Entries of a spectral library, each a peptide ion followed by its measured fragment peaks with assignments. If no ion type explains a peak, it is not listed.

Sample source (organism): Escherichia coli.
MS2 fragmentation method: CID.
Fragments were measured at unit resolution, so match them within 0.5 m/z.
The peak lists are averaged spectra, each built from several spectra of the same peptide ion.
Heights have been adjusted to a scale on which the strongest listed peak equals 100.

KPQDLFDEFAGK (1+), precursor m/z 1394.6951
813.30 3 "y7",
826.40 11 "b7-H2O",
827.30 5 "b7-H2O iso1",
844.30 26 "b7",
845.30 6 "b7 iso1",
926.30 21 "y8",
927.30 3 "y8 iso1",
973.30 12 "b8",
974.40 3 "b8 iso1",
1041.50 28 "y9",
1042.40 9 "y9 iso1",
1102.40 4 "b9-H2O",
1120.30 20 "b9",
1121.40 9 "b9 iso1",
1151.50 10 "y10-H2O",
1169.30 11 "y10",
1173.40 5 "b10-H2O",
1174.40 3 "b10-H2O iso1",
1191.50 30 "b10",
1248.60 25 "b11 or y11-H2O",
1266.60 33 "y11",
1376.60 100 "prec-H2O"
Assignment confidence: 0.99

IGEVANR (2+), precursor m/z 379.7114
143.20 3 "a2",
171.10 23 "b2",
289.20 20 "y2",
300.10 32 "b3",
360.20 100 "y3",
361.20 28 "y3 iso1",
370.90 74 "prec-H2O++",
371.50 28 "prec-NH3++",
399.10 20 "b4",
400.20 3 "b4 iso1",
459.20 86 "y4",
460.30 18 "y4 iso1",
470.20 4 "b5",
584.20 4 "b6",
588.30 79 "y5",
589.30 19 "y5 iso1",
627.40 5 "y6-H2O",
645.30 84 "y6",
646.20 28 "y6 iso1"
Assignment confidence: 0.99

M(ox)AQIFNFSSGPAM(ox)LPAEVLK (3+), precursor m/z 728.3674
347.20 8 "b3",
460.20 14 "b4",
541.40 12 "b10-H2O++ or y5-H2O",
542.80 94 "y10++",
571.40 55 "y11++",
607.20 24 "b5",
634.50 7 "b12++",
656.40 100 "y6",
657.50 24 "y6 iso1",
658.50 30 "y13++",
699.00 9 "b13-H2O++",
764.30 22 "b14++",
769.40 51 "y7",
770.60 17 "y7 iso1",
788.80 14 "y15++",
853.60 8 "y16-H2O++",
862.60 21 "y16++",
868.40 56 "b7",
869.30 15 "b7 iso1",
913.20 16 "b17++",
916.50 34 "y8",
917.50 16 "y8 iso1",
919.10 8 "y17++",
955.50 23 "b8",
962.40 39 "b18++",
1019.20 40 "b19++",
1024.50 8 "b9-H2O",
1042.50 16 "b9",
1084.60 32 "y10",
1085.50 12 "y10 iso1",
1099.40 19 "b10",
1100.50 8 "b10 iso1",
1141.70 8 "y11"
Assignment confidence: 0.99

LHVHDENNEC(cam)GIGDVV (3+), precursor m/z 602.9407
480.40 15 "b8++",
531.20 19 "b14+++",
535.90 8 "b9-H2O++",
544.80 30 "b9++",
564.30 25 "b15+++",
624.70 21 "b10++",
653.50 42 "b11++",
710.10 39 "b12++",
796.10 77 "b14++",
845.60 100 "b15++"
Assignment confidence: 0.99